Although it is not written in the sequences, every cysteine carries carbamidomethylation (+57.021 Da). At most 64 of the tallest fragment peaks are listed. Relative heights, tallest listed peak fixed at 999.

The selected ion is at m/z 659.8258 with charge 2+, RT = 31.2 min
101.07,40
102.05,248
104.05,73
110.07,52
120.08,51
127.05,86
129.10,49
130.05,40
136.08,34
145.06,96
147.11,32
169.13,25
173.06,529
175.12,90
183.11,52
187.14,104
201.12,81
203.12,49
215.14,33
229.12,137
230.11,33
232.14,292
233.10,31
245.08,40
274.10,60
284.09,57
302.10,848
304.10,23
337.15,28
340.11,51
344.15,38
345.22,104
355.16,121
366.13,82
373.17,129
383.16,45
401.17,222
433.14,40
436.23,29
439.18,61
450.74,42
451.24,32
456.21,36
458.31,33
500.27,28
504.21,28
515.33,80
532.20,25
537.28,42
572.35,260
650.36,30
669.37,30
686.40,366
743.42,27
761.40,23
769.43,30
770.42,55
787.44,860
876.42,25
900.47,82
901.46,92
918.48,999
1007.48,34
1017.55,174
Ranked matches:
1. GDEVMTNGGLIGR, 99%
Monoisotopic mass: 1317.6347 Da
Mass error: +1.8 ppm
Share of listed intensity explained: 83%
Protein match: Sec translocon accessory complex subunit YajC (yajC, A0A6L9JMH1)
Protein's organism: Photorhabdus laumondii
Measured neutral mass: 1317.637 Da
Peak labels:
918.48	y9
787.44	y8
302.10	b3
173.06	b2
686.40	y7
232.14	y2
572.35	y6
102.05	imm E
401.17	b4
1017.55	y10
229.12	int EV
373.17	a4
345.22	y3
145.06	a2
901.46	y9-NH3
175.12	y1
900.47	y9-H2O
201.12	int EV-CO
515.33	y5
104.05	imm M
274.10	a3
284.09	b3-H2O
770.42	y8-NH3
383.16	b4-H2O
450.74	y9-H2O 2+
245.08	int DE
344.15	int DEV
458.31	y4
451.24	y9-NH3 2+
233.10	int MT
769.43	y8-H2O
669.37	y7-NH3
504.21	a5
500.27	y10-H2O 2+
532.20	b5

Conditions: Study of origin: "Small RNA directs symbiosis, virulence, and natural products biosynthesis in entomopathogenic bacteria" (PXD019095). Sample organism: Photorhabdus laumondii. Digestion was done with trypsin. The experiment used Q Exactive as its mass spectrometer.